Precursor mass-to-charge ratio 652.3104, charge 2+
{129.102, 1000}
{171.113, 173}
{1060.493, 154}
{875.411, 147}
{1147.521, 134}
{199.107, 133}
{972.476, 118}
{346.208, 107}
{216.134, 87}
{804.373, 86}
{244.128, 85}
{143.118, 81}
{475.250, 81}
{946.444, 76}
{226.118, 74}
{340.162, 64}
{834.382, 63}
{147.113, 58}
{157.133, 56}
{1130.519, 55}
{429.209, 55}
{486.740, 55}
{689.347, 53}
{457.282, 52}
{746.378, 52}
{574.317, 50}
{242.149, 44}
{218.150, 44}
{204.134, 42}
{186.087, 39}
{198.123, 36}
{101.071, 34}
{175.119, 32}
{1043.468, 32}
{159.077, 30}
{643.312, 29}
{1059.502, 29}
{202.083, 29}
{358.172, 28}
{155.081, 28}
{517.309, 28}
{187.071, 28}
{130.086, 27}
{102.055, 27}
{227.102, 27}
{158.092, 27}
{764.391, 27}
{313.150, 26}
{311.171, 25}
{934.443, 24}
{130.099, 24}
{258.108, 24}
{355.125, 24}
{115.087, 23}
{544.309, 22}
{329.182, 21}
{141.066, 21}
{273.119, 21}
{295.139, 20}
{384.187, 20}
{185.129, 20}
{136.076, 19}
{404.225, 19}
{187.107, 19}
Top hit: (cam)-VSNAADDVEGAAK, very likely
PTMs: carbamidomethylation on the N-terminus
Elemental formula: C52H86N16O23
Calculated monoisotopic mass: 1302.6052 Da
Intensity explained: 64%
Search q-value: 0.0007
Interpreted peaks: 102.055 E immonium, 129.102 a1+, 130.086 y1-NH3+, 147.113 y1+, 158.092 internal NA-CO, 159.077 internal AD-CO, 186.087 internal NA, 187.071 internal AD, 202.083 internal SN, 216.134 a2+, 218.150 y2+, 226.118 b2-H2O+, 244.128 b2+, 258.108 internal AAD, 273.119 internal SNA, 329.182 y4-NH3+, 340.162 b3-H2O+, 346.208 y4+, 358.172 b3+, 429.209 b4+, 475.250 y5+, 574.317 y6+, 689.347 y7+, 804.373 y8+, 875.411 y9+, 946.444 y10+, 1043.468 y11-NH3+, 1060.493 y11+, 1147.521 y12+

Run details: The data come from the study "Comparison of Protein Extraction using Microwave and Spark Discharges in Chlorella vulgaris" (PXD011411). Material from Chlorella vulgaris was analysed. Experimental condition: material: whole cells; treatment: spark discharge; extract: pellet; time: directly processed. Digest: trypsin. Spectra were acquired by HCD fragmentation; the instrument was Q Exactive.